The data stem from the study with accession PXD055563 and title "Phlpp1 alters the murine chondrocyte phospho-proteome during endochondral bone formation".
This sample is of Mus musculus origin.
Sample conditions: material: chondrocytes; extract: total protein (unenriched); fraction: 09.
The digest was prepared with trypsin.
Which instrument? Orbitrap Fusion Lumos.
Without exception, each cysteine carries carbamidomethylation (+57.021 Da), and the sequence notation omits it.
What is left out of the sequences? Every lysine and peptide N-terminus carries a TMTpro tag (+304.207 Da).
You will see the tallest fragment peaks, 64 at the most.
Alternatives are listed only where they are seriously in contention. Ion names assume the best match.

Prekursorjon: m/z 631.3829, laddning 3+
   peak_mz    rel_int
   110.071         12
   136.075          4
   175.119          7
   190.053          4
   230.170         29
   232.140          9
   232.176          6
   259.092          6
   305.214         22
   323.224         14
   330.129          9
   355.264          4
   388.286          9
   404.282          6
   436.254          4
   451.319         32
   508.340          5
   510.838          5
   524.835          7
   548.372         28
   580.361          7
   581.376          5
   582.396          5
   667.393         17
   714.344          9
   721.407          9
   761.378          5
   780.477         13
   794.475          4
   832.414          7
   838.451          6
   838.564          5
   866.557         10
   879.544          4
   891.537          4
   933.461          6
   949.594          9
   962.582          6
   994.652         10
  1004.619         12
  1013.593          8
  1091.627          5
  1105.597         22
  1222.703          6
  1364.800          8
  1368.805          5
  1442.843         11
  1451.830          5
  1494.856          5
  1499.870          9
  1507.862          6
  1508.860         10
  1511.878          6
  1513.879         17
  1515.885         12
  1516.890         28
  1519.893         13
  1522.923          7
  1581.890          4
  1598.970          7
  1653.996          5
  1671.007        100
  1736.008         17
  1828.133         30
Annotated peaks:
451.319 y1
580.361 y2
667.393 y3
780.477 y4
879.544 y5
866.557 b2
1013.593 b3
721.407 b7^2
962.582 y6-CH4SO
1091.627 y7-CH4SO
949.594 b3-CH4SO
838.564 a2
305.214 tag ion
Proposed sequence: KEM[+15.9949]VLSEK (0.90)
Modifications: oxidation on M3 | Monoisotopic mass: 1891.1270 Da | Precursor error: -0.1 ppm | Cleavages seen: 6 of 7 | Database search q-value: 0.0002 | Taxon: Mus musculus | Measured neutral mass: 1891.127 Da | Order not shown by the fragments: K1-E2